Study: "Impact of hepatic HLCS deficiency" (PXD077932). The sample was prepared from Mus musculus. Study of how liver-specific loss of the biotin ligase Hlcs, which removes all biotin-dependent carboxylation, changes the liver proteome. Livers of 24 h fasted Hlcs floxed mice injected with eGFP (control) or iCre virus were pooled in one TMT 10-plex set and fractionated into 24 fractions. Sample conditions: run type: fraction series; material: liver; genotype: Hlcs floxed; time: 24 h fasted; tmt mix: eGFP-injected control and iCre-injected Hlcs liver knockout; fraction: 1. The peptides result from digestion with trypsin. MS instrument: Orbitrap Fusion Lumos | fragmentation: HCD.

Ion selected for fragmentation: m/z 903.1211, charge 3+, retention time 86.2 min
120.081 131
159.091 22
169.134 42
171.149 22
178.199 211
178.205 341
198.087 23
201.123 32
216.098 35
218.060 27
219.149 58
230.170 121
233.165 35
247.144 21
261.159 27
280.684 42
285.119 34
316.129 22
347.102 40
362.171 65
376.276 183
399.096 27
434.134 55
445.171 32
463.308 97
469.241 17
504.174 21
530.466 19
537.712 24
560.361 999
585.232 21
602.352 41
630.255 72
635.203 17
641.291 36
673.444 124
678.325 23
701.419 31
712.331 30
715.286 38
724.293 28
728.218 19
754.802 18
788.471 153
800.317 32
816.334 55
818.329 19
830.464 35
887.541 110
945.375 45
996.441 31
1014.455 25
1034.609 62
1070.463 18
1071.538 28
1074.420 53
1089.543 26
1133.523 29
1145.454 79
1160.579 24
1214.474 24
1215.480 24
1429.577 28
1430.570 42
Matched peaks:
- 376.276: y_1+ +K[TMT6plex]
- 463.308: y_2+ +S
- 560.361: y_3+ +P
- 280.684: y_3++
- 673.444: y_4+ +I
- 788.471: y_5+ +D
- 887.541: y_6+ +V
- 1034.609: y_7+ +F
- 218.060: b_2+ +C[Carbamidomethyl]G
- 347.102: b_3+ +E
- 434.134: b_4+ +S
- 630.255: b_6+ +PV
- 816.334: b_7+ +W
- 945.375: b_8+ +E
- 1074.420: b_9+ +E
- 1145.454: b_10+ +A
- 1214.474: b_11-H2O+
- 1429.577: b_13-H2O+
- 198.087: int SQ-H2O
- 201.123: int SL
- 216.098: int SQ
- 219.149: int FV-CO
- 233.165: int LF-CO
- 247.144: int FV
- 261.159: int LF
- 316.129: int WE
- 362.171: int FVD
- 445.171: int WEE
- 641.291: int PVWEE
- 712.331: int PVWEEA
- 120.081: Imm-F
- 159.091: Imm-W
- 230.170: tag ion
- 1215.480: b_11-H2O+ iso1
- 1430.570: b_13-H2O+ iso1
Sequence: C[Carbamidomethyl]GESPVWEEASQSLLFVDIPSK[TMT6plex]
ID confidence: very strong, 99%
Molecular formula: C118[13C]4H188N27[15N]O39S; Monoisotopic mass: 2706.3414 Da; Precursor mass error: +0.0 ppm; Explained intensity: 70%; Backbone bonds with an ion: 15 of 21; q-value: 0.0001; Source protein: Regucalcin (Rgn, Q64374); Species: Mus musculus; Precursor neutral mass: 2706.341 Da; Stretches of unproven order: C1-G2, P5-V6, S11-L15